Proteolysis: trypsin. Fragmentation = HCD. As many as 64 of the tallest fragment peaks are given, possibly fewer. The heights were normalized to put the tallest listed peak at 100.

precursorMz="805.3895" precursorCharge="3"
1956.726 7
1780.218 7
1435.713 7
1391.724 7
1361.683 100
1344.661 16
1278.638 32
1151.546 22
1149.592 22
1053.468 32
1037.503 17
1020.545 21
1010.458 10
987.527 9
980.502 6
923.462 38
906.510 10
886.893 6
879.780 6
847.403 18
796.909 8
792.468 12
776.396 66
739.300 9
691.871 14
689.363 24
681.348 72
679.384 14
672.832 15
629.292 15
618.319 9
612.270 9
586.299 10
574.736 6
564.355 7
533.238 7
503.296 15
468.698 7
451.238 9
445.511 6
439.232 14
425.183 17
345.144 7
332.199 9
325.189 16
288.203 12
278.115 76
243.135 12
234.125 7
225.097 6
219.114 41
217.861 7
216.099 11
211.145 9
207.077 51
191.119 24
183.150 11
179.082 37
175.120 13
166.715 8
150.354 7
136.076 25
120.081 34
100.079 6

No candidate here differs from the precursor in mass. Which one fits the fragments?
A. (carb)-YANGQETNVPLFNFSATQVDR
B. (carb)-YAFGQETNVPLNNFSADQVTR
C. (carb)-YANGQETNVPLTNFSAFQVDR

(carb)-YAFGQETNVPLNNFSADQVTR, candidate B. Matched b and y ion counts: 8 for A, 14 for B and 3 for C.

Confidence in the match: almost certain, 99%
Peak annotations: 120.08 Imm-F, 136.08 Imm-Y, 175.12 y1, 179.08 a1, 183.15 PL-CO internal, 191.12 AF-CO internal, 207.08 b1, 211.15 PL internal, 216.10 TN internal, 219.11 AF internal, 278.12 b2, 325.19 PLN internal, 345.14 ETN internal, 425.18 b3, 439.23 PLNN internal, 503.30 y4, 586.30 PLNNF internal, 618.32 y5, 672.83 y12-NH3^2, 681.35 y12^2, 689.36 y6, 776.40 y7, 923.46 y8, 1037.50 y9, 1053.47 b9, 1151.55 y10, 1344.66 y12-NH3, 1361.68 y12